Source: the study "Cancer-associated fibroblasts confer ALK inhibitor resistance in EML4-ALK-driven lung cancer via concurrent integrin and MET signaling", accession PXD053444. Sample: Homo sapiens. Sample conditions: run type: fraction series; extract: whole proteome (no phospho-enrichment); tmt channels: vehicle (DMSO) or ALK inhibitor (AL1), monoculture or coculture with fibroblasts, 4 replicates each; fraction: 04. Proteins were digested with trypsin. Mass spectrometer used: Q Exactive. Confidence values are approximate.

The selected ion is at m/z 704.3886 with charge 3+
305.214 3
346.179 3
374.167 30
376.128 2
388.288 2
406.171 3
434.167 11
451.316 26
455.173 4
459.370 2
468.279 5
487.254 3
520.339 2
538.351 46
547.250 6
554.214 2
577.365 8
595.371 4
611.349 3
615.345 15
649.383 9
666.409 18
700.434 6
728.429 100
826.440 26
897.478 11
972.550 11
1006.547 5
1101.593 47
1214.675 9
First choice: (tmtpro)-YFLPFELAC(cam)QSK(tmtpro)
P(correct): 99%
Theoretical neutral mass: 2110.1418 Da
Precursor error: +1.0 ppm
Explained intensity: 80%
Cleavages seen: 10 of 11
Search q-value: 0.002
Fragment annotation: {"451.316": "y1", "538.351": "y2", "666.409": "y3", "826.440": "y4", "897.478": "y5", "468.279": "b1", "615.345": "b2", "728.429": "b3", "972.550": "b5", "1101.593": "b6", "1214.675": "b7", "520.339": "y2-18", "649.383": "y3-17", "700.434": "a3", "376.128": "int. C(cam)QS", "487.254": "int. LPFE", "305.214": "whole tag"}